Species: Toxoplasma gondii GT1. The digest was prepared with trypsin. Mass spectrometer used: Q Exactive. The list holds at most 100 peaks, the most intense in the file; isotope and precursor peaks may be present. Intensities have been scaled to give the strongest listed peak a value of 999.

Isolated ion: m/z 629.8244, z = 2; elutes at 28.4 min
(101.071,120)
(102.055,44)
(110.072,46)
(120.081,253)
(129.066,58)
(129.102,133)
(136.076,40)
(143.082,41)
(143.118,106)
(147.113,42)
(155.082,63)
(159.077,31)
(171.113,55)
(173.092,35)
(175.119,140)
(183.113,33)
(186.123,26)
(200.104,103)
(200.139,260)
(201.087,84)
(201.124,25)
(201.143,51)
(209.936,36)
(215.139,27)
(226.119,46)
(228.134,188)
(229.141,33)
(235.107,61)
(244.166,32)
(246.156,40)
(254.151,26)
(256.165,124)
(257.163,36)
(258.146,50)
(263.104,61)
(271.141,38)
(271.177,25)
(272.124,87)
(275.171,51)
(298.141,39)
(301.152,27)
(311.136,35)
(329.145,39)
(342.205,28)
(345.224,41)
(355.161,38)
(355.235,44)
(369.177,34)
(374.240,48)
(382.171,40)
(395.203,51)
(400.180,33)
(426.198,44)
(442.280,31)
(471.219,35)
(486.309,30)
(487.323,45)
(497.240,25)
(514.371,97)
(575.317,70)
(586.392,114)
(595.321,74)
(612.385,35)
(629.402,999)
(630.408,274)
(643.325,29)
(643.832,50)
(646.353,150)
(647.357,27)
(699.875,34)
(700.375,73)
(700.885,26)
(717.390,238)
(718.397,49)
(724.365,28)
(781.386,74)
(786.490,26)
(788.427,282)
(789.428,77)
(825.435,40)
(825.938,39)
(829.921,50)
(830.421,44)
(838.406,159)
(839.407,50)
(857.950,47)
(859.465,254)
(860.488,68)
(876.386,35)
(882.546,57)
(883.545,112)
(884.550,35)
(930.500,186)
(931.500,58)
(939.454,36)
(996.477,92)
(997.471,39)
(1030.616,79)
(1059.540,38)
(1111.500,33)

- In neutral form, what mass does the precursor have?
  The value is 1257.634 Da, the product of (m/z − 1.00728) and 2.

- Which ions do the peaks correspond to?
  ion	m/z
a2+	101.071
Imm-E	102.055
b2+	129.066
y1+	175.119
b3+	200.104
y2-NH3+	257.163
internal AAE	272.124
a4+	301.152
b4-H2O+	311.136
b4+	329.145
y3+	345.224
b5-H2O+	382.171
b5+	400.180
b6+	471.219
y5+	575.317
y6+	646.353
y6+ isotope	647.357
y7+	717.390
y7+ isotope	718.397
y8+	788.427
y8+ isotope	789.428
y9+	859.465
y10+	930.500
y10+ isotope	931.500
y11+	1059.540

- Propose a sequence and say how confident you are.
  GAAEAAAAATEAVR (high, 99%)